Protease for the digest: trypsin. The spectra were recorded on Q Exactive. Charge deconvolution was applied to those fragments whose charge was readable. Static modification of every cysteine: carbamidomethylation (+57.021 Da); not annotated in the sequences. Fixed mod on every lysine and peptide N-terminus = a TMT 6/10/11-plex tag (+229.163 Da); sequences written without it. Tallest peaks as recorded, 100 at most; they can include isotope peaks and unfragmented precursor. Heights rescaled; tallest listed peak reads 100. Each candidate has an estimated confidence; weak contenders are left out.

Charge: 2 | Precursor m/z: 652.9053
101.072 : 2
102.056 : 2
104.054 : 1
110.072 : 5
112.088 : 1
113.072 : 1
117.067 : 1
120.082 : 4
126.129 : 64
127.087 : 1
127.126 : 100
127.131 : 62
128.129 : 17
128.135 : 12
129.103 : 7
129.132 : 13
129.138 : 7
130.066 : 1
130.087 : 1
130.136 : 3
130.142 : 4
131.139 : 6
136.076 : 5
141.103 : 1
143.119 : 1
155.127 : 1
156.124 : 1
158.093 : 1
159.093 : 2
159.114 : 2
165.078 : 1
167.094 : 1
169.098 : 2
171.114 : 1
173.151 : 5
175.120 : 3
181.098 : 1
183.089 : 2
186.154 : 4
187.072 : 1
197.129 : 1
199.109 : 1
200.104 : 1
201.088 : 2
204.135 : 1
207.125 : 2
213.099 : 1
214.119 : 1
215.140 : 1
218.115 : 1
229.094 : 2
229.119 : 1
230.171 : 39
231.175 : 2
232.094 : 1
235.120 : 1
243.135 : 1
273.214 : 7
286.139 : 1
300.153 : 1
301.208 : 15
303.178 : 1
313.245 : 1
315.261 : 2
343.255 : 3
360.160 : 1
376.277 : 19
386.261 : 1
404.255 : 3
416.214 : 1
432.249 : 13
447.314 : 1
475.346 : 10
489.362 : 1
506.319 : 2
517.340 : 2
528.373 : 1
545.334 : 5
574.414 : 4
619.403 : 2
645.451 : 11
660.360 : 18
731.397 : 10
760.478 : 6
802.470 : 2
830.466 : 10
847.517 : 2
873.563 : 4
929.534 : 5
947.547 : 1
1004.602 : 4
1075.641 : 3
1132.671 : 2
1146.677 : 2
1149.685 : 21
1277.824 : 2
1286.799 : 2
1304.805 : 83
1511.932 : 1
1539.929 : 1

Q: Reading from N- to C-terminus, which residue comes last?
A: K (lysine).

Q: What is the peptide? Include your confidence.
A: {"AMIDAVVK": "confident, 99%"}

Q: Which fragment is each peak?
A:
immonium M: 104.054
reporter: 126.129
reporter: 127.126
reporter: 127.131
reporter: 128.129
reporter: 128.135
reporter: 129.132
reporter: 129.138
reporter: 130.136
reporter: 130.142
reporter: 131.139
whole tag: 230.171
whole tag iso1: 231.175
a(1): 273.214
DAV internal: 286.139
IDA internal: 300.153
b(1): 301.208
MID internal: 360.160
y(1): 376.277
a(2): 404.255
b(2): 432.249
y(2): 475.346
a(3): 517.340
b(3): 545.334
y(3): 574.414
y(4): 645.451
b(4): 660.360
b(5): 731.397
y(5): 760.478
a(6): 802.470
b(6): 830.466
y(6): 873.563
b(7): 929.534
y(7): 1004.602
parent: 1304.805

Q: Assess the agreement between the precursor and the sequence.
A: The calculated m/z comes out at 652.9042, for an error of +1.6 ppm.